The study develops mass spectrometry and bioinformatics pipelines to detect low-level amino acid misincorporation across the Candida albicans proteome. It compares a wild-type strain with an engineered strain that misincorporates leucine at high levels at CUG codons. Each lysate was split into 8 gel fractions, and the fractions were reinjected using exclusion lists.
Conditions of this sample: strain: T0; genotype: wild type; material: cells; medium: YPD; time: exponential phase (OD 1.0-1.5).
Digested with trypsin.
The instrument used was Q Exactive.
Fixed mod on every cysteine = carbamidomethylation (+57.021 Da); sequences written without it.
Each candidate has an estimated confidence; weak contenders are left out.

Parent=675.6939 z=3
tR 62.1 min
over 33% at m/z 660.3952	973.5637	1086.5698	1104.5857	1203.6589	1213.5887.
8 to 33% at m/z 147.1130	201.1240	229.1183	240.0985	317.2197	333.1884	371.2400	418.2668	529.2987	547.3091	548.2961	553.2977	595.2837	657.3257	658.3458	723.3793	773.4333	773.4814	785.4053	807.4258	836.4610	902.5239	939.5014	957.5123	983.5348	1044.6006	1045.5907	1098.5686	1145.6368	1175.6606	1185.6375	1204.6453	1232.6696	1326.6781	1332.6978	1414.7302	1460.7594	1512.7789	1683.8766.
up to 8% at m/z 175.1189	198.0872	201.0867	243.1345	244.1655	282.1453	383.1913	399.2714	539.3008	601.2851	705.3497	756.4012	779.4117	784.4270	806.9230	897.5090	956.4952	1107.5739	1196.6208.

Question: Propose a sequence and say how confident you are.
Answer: IDLATGKIDDFIKFDTGR, firm, 99%

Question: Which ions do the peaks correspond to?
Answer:
1213.5887,y10
723.3793,y6
595.2837,y5
229.1183,b2
1098.5686,y9
1683.8766,y15
333.1884,y3
1326.6781,y11
807.4258,y14 2+ M+1
201.1240,a2
983.5348,y8
553.2977,b6-H2O
836.4610,y7
806.9230,y14 2+
956.4952,y17 2+
756.4012,y13 2+
175.1189,y1

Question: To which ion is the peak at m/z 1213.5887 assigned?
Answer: It is y10 at m/z 1213.5887: the last 10 residues (DDFIKFDTGR), charge 1+.

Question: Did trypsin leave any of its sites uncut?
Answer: No cut occurred after K7 and K13, so the count is 2.